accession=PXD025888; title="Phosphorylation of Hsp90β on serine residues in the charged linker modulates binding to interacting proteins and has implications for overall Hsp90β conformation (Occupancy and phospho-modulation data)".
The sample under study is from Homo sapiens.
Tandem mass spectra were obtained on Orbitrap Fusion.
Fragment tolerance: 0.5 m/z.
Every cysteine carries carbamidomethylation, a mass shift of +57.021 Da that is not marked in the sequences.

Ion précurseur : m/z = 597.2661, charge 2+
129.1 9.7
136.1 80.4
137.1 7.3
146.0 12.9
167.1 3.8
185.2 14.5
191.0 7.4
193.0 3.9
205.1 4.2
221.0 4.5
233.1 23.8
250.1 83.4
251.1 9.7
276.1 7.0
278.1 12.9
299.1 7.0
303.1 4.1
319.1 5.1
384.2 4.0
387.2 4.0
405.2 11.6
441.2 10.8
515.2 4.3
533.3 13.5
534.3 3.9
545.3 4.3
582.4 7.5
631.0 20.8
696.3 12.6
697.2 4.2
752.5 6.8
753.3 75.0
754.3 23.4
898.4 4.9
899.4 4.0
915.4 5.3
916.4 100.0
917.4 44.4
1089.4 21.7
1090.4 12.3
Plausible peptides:
* NYYGYQGYR[Label:13C(6)15N(4)] (near certain, 99%)
Precursor mass error: -0.0 ppm
Share of listed intensity explained: 72%
Bonds covered: 6 of 8
Protein: Heterogeneous nuclear ribonucleoprotein U-like protein 2 (HNRNPUL2, Q1KMD3)
Measured neutral mass: 1192.518 Da
Ion assignments:
129.1 9.7 [unknown]
136.1 80.4 [immonium Y]
137.1 7.3 [unknown]
146.0 12.9 [unknown]
167.1 3.8 [y1-H2O]
185.2 14.5 [y1]
191.0 7.4 [unknown]
193.0 3.9 [unknown]
205.1 4.2 [unknown]
221.0 4.5 [unknown]
233.1 23.8 [unknown]
250.1 83.4 [a2]
251.1 9.7 [unknown]
276.1 7.0 [unknown]
278.1 12.9 [b2]
299.1 7.0 [unknown]
303.1 4.1 [unknown]
319.1 5.1 [unknown]
384.2 4.0 [unknown]
387.2 4.0 [y3-H2O]
405.2 11.6 [y3]
441.2 10.8 [b3]
515.2 4.3 [y4-H2O]
533.3 13.5 [y4]
534.3 3.9 [y4 isotope]
545.3 4.3 [unknown]
582.4 7.5 [unknown]
631.0 20.8 [unknown]
696.3 12.6 [y5]
697.2 4.2 [y5 isotope]
752.5 6.8 [unknown]
753.3 75.0 [y6]
754.3 23.4 [y6 isotope]
898.4 4.9 [y7-H2O]
899.4 4.0 [unknown]
915.4 5.3 [unknown]
916.4 100.0 [y7]
917.4 44.4 [y7 isotope]
1089.4 21.7 [unknown]
1090.4 12.3 [unknown]